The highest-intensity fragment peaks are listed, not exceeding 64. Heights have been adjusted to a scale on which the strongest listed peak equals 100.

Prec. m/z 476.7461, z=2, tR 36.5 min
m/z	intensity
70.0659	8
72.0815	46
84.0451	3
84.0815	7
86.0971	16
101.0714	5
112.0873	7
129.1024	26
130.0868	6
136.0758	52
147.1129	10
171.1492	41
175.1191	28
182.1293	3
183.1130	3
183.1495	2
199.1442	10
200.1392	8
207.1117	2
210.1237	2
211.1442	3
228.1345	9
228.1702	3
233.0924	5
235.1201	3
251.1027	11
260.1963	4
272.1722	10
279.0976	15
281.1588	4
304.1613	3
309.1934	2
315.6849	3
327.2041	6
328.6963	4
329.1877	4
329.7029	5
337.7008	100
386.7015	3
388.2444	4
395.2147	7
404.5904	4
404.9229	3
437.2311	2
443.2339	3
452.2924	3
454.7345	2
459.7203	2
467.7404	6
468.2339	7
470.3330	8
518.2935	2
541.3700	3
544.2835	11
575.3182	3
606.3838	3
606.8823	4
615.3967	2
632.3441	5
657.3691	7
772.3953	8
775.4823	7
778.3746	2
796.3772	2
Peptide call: YDLTRER
Estimated confidence: 0.98
Modified residues: none | Theoretical neutral mass: 951.4774 Da | Precursor error: +0.3 ppm | Share of listed intensity explained: 51% | Bond coverage: 5 of 6 | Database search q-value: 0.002 | From protein: 2-oxoglutarate dehydrogenase complex component E1 (Ogdh, Q60597) | Species: Mus musculus | Precursor neutral mass: 951.478 Da
Peaks accounted for:
84.0451	imm(E-H2O)
86.0971	imm(L/I)
112.0873	imm(R-NH3)
136.0758	imm(Y)
175.1191	y1
251.1027	a2
279.0976	b2
281.1588	y4^2
304.1613	y2
328.6963	y5-H2O^2
329.1877	y5-NH3^2
337.7008	y5^2
386.7015	y6-NH3^2
395.2147	y6^2
443.2339	y3-NH3
467.7404	prec-H2O^2
468.2339	prec-NH3^2
544.2835	y4-NH3
657.3691	y5-NH3
772.3953	y6-NH3
778.3746	b6

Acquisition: Organism(s): Mus musculus. Sample details: strain: NRAS-mutated mouse melanoma cells; material: cultured melanoma cells; medium: HAM F-12 with 10% fetal bovine serum; extract: anti-ARAF immunoprecipitation, on-bead tryptic digest. Protein digestion was performed with trypsin. Tandem mass spectra were obtained on Q Exactive HF-X by means of HCD fragmentation.